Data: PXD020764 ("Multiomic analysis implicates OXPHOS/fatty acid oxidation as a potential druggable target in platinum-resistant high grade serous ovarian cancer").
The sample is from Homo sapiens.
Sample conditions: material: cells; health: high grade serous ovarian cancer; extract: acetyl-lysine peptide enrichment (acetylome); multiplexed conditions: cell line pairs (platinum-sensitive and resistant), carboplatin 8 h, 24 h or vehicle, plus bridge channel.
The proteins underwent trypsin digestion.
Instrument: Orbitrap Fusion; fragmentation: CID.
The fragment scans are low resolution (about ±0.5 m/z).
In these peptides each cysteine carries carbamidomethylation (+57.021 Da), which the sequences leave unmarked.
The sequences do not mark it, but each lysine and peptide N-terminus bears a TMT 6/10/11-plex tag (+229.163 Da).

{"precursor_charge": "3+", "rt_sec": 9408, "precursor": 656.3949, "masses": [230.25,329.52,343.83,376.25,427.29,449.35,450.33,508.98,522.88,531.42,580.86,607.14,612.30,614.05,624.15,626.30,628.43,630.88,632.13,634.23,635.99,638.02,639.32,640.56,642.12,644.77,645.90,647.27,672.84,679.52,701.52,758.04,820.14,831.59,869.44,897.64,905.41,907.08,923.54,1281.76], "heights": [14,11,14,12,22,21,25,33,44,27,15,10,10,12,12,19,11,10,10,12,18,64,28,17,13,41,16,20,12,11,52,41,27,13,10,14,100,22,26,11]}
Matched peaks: b2^2 (343.83); b4^2 (449.35); b5^2 (522.88); b7-H2O^2 (635.99); b7^2 (644.77); y5 (679.52); b8^2 (701.52); b9^2 (758.04); y11^2 (820.14); b10^2 (831.59); b4 (897.64); y7 (923.54); y10 (1281.76)
Candidates:
1) VKPNFPFLLFMR [99%]
Monoisotopic mass: 1966.1632 Da; Bond coverage: 8 of 11; Taxon: Homo sapiens; Measured neutral mass: 1966.163 Da; Residues the ladder does not order: P3-N4, P6-F7, M11-R12